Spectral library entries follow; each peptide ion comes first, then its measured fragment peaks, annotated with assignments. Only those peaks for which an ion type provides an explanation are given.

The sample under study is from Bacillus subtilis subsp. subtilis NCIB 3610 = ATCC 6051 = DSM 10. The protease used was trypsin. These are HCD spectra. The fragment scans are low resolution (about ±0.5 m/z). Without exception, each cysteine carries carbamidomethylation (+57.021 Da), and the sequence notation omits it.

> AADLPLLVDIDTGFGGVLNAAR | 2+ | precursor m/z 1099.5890
258.10	999 b3
317.14	495 y3
371.10	465 b4
431.16	648 y4
468.11	324 b5
581.22	374 b6
961.49	338 y10
1062.61	499 y11
1063.58	357 y11 isotope
1177.54	474 y12
Confidence: 90%

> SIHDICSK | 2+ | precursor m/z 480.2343
201.19	39 b2
216.21	31 y2-H2O
234.19	108 y2
320.16	82 b3-H2O
338.20	77 b3
380.34	999 y6++
394.12	139 y3
395.14	22 y3 isotope
435.13	34 b4-H2O
436.77	60 y7++
453.41	130 b4
471.29	31 precursor-H2O++
507.21	146 y4
508.41	31 y4 isotope
566.20	32 b5
622.20	291 y5
623.36	57 y5 isotope
741.25	28 y6-H2O
759.30	279 y6
760.36	56 y6 isotope
Confidence: 99%

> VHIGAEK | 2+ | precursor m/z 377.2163
209.11	233 a2
237.11	822 b2
258.14	231 y2-H2O
276.11	171 y2
327.66	999 y6++
332.20	100 b3-H2O
347.24	81 y3
350.10	166 b3
351.18	46 b3 isotope
368.37	131 precursor-H2O++
404.15	488 y4
405.08	84 y4 isotope
407.18	35 b4
478.23	86 b5
499.23	30 y5-H2O
517.22	826 y5
518.16	171 y5 isotope
607.20	67 b6
654.31	162 y6
Confidence: 99%

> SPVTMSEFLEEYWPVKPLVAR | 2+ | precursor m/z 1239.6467
246.17	114 y2
266.04	90 b3-H2O
284.16	97 b3
345.09	68 y3
357.09	97 a4
367.20	163 b4-H2O
368.14	51 b4-H2O isotope
385.26	204 b4
440.32	54 y4-H2O
498.19	159 b5-H2O
499.31	60 b5-H2O isotope
516.27	175 b5
555.31	739 y5
556.29	222 y5 isotope
603.16	94 b6
683.30	165 y6
684.15	65 y6 isotope
714.25	131 b7-H2O
732.52	142 b7
862.56	76 y8-NH3
879.50	999 y8 or b8
1065.62	437 y9
1066.65	342 y9 isotope
1121.50	76 b10
Confidence: 99%

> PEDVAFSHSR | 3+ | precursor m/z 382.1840
227.05	317 b2
243.79	279 y4++
245.13	436 y2-NH3
262.17	385 y2
317.23	185 y5++
342.18	453 b3
352.82	258 y6++
399.22	492 y3
400.29	92 y3 isotope
402.41	97 y7++
413.20	229 a4
441.16	232 b4
459.76	60 y8++
468.17	123 y4-H2O
486.17	999 y4
487.19	155 y4 isotope
512.16	200 b5
513.20	47 b5 isotope
524.37	74 y9++
633.19	734 y5
634.22	203 y5 isotope
704.28	750 y6
705.34	246 y6 isotope
803.34	94 y7
804.29	44 y7 isotope
Confidence: 99%

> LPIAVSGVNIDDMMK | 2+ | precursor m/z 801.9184
211.21	825 b2
278.19	141 y2
296.12	43 a3
306.17	59 b3-H2O
324.31	262 b3
367.19	246 a4
395.25	565 b4
396.16	97 b4 isotope
409.15	167 y3
410.11	39 y3 isotope
466.25	194 a5
494.26	215 b5
524.17	218 y4
525.19	64 y4 isotope
563.29	48 b6-H2O
581.20	55 b6
639.17	211 y5
745.49	241 y14++
752.16	85 y6
851.48	52 b9
866.43	260 y7
1022.44	341 y9
1023.44	120 y9 isotope
1109.47	999 y10
1110.60	295 y10 isotope
Confidence: 99%